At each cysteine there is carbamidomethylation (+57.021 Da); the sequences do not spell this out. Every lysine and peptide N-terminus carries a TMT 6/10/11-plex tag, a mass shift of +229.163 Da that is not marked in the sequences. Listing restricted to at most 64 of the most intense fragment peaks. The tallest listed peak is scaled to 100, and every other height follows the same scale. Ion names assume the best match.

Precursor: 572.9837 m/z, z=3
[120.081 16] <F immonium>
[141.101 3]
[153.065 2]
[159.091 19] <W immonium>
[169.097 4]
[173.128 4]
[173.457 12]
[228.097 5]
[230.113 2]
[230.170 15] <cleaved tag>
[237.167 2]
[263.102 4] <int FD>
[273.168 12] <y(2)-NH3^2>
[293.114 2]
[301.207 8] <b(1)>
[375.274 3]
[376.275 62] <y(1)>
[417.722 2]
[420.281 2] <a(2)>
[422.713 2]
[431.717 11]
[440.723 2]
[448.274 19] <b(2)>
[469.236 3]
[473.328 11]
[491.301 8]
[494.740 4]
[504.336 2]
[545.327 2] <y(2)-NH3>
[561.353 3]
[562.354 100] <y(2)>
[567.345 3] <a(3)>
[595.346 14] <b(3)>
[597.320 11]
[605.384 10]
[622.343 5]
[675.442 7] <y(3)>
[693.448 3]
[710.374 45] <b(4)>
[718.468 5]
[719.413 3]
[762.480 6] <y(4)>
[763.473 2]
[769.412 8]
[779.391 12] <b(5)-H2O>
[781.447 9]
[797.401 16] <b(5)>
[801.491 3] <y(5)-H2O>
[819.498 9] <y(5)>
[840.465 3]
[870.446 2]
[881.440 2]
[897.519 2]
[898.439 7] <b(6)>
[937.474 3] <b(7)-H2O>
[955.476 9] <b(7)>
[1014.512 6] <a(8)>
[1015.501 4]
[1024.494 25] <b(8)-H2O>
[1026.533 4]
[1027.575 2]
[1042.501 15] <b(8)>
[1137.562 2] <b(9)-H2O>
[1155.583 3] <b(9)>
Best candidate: AFFDSTGSLWK, probability 99%
Calculated mass: 1715.9289 Da
Matched intensity: 73%
Neutral mass: 1715.929 Da
Order not fixed by the main ion series: none

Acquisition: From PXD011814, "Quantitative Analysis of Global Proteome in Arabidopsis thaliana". The specimen is from Arabidopsis thaliana. The sample: material: seedling. Digestion of the proteins employed trypsin. Fragment spectra were generated by HCD and measured on Q Exactive.